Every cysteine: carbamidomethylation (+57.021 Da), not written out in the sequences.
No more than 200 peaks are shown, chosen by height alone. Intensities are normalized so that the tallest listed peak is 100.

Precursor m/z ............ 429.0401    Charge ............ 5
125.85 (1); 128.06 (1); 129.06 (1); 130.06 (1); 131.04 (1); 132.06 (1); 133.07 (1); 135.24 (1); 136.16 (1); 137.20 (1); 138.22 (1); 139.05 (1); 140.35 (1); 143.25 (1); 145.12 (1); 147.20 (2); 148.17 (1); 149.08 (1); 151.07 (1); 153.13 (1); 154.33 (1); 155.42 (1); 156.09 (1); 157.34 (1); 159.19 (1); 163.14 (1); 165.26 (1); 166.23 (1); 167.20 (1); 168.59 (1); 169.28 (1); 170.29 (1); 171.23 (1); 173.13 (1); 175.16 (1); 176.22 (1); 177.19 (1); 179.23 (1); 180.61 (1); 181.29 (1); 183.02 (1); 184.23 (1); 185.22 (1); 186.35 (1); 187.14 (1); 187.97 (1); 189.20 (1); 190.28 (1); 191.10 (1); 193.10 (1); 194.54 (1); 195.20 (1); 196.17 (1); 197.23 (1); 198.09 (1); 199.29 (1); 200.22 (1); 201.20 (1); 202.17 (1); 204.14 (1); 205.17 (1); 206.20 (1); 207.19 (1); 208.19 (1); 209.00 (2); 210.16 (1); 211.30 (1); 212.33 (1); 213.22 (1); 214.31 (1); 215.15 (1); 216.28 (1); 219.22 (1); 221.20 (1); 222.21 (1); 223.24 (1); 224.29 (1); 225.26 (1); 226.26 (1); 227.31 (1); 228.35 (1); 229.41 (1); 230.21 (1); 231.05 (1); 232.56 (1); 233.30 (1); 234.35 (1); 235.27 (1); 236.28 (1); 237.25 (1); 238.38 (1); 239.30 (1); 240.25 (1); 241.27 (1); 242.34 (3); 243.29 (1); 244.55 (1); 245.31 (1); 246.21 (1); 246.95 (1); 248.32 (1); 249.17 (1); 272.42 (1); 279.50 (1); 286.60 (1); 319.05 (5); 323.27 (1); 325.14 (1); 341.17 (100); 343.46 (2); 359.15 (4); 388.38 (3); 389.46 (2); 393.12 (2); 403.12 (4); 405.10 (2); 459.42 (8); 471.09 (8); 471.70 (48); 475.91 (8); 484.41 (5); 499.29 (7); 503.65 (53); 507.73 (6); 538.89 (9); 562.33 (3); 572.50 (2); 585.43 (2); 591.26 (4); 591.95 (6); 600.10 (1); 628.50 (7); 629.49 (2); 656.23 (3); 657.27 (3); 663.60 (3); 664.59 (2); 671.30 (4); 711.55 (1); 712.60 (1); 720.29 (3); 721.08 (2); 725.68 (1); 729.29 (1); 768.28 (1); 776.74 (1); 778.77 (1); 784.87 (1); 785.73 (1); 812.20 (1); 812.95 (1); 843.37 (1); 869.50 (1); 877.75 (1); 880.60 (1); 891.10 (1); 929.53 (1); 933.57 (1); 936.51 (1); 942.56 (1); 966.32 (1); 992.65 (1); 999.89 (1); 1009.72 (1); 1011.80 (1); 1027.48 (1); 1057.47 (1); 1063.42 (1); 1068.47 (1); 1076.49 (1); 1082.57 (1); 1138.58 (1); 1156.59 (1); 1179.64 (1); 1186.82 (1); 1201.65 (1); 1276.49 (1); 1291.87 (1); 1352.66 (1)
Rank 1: IQQSAYHKQQEDLLALKK (0.90)
Modified residues: none; Formula: C95H157N27O29; Error: +0.0 ppm; Matched intensity: 9%; Taxon: Gallus gallus; Precursor neutral mass: 2140.164 Da
Fragment ions:
388.38,y3
459.42,y4
572.50,y5
343.46,y6²⁺
484.41,y12³⁺
538.89,y13³⁺
242.34,b2

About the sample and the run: Organism: Gallus gallus. The study uses SILAC-based quantitative proteomics to characterise the protein composition of the mitotic chromosome scaffold in chicken cells. Heavy-labelled (Arg10/Lys8) and light samples are mixed and measured together, so each run holds several conditions. Protein cleavage by trypsin. MS instrument: LTQ Orbitrap Velos. The fragment scans are low resolution (about ±0.5 m/z).